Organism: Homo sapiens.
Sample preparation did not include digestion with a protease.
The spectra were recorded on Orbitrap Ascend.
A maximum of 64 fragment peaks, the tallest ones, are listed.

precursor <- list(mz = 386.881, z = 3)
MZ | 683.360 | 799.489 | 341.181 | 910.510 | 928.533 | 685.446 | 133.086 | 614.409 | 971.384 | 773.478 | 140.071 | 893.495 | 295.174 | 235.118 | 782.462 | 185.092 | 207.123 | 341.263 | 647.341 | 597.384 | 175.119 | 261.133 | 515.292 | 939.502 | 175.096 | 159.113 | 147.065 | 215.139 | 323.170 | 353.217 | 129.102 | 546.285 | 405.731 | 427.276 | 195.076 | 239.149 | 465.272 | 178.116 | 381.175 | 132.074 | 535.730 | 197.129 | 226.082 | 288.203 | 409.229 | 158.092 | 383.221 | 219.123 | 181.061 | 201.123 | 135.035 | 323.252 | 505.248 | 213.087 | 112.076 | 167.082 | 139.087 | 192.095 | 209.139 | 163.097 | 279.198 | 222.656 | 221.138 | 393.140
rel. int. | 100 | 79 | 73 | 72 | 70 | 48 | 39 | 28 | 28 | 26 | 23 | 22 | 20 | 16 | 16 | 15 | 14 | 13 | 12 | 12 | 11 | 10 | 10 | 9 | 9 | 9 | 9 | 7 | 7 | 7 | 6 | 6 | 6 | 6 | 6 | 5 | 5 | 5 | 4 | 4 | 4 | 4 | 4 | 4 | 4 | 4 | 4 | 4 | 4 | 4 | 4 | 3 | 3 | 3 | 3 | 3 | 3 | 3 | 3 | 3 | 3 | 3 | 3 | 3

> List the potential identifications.
1. ETENAGLRLR 0.99

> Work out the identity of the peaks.
ion	m/z
y1	175.12
y2	288.20
y3²⁺	222.66
y4²⁺	279.20
y5	614.41
y6	685.45
y7	799.49
y8	928.53
y9²⁺	515.29
y1-NH3	158.09
y3-NH3	427.28
y5-NH3	597.38
y7-NH3	782.46
b2-H2O	213.09